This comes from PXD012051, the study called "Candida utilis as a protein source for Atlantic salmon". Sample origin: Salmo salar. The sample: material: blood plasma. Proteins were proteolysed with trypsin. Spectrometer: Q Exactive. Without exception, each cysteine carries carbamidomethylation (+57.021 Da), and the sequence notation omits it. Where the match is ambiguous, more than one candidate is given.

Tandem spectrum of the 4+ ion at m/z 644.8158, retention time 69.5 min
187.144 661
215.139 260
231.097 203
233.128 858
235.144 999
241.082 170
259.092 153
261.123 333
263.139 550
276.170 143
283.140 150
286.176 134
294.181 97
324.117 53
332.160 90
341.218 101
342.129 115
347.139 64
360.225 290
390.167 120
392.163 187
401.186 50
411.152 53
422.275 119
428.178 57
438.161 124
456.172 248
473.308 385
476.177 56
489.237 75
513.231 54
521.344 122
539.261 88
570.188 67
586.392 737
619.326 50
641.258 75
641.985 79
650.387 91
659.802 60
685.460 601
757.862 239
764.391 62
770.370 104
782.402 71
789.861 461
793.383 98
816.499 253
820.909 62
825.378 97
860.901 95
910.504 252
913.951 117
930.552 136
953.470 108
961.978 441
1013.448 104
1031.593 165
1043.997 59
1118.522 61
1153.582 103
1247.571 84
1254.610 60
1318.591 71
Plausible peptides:
#1 YVMPYPGQTEEKNEPYEVFKK, probability 90%
Modified residues: none | Monoisotopic mass: 2575.2305 Da | Intensity explained: 28% | Backbone bonds with an ion: 8 of 20 | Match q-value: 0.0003 | Protein: Alpha-2-macroglobulin (LOC106580921, A0A1S3NRT6) | Protein positions: 664-684 | Observed mass: 2575.234 Da | Residues the ladder does not order: Y1-V2, M3-Y5, P6-Q8, T9-K12, N13-E14, P15-Y16, F19-K21
Fragment ions:
187.144 661 ?
215.139 260 ?
231.097 203 ?
233.128 858 ?
235.144 999 a2
241.082 170 ?
259.092 153 ?
261.123 333 ?
263.139 550 b2
276.170 143 ?
283.140 150 internal-PGQ
286.176 134 ?
294.181 97 ?
324.117 53 ?
332.160 90 ?
341.218 101 ?
342.129 115 ?
347.139 64 ?
360.225 290 ?
390.167 120 internal-EPY
392.163 187 internal-MPY
401.186 50 ?
411.152 53 ?
422.275 119 y3
428.178 57 ?
438.161 124 ?
456.172 248 ?
473.308 385 ?
476.177 56 ?
489.237 75 internal-PYEV
513.231 54 internal-PGQTE
521.344 122 y4
539.261 88 ?
570.188 67 ?
586.392 737 ?
619.326 50 ?
641.258 75 ?
641.985 79 ?
650.387 91 y5
659.802 60 ?
685.460 601 ?
757.862 239 ?
764.391 62 ?
770.370 104 ?
782.402 71 ?
789.861 461 ?
793.383 98 ?
816.499 253 ?
820.909 62 y13++
825.378 97 ?
860.901 95 ?
910.504 252 y7
913.951 117 ?
930.552 136 ?
953.470 108 y16-NH3++
961.978 441 y16++
1013.448 104 ?
1031.593 165 ?
1043.997 59 ?
1118.522 61 ?
1153.582 103 y9
1247.571 84 ?
1254.610 60 ?
1318.591 71 ?